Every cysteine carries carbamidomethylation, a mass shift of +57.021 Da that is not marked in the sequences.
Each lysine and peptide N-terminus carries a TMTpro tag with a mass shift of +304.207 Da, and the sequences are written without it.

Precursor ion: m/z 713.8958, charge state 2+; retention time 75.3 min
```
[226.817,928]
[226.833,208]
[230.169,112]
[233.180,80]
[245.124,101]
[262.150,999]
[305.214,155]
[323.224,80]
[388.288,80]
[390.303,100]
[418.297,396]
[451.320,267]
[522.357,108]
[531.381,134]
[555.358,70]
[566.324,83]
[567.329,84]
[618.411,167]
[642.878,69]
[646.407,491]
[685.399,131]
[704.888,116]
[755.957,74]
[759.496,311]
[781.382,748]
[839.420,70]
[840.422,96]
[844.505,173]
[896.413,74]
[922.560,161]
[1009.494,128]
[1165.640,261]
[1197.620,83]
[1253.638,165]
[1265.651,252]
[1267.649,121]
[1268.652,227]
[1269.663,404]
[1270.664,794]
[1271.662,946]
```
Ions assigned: y2+ = 262.150 | y6+ = 781.382 | y7+ = 896.413 | y8+ = 1009.494 | b1+ = 418.297 | b2+ = 531.381 | b3+ = 646.407 | b4+ = 759.496 | b5+ = 922.560 | b7+ = 1165.640 | y2-NH3+ = 245.124 | a1+ = 390.303 | a3+ = 618.411 | p-H2O++ = 704.888 | whole tag = 305.214
Candidates:
1. LLDLYQDSR | 0.99
Modified residues: only the fixed ones | Formula: C57[13C]7H104N14[15N]2O20 | Calculated monoisotopic mass: 1425.7788 Da | Precursor neutral mass: 1425.777 Da

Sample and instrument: Material from Bdellovibrio bacteriovorus HD100 was analysed. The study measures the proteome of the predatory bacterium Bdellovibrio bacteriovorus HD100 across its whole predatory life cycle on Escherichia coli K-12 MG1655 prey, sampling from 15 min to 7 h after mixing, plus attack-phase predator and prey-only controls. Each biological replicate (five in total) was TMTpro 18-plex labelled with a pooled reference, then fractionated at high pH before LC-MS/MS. Protein cleavage by trypsin. Spectra were acquired on Orbitrap Fusion Lumos.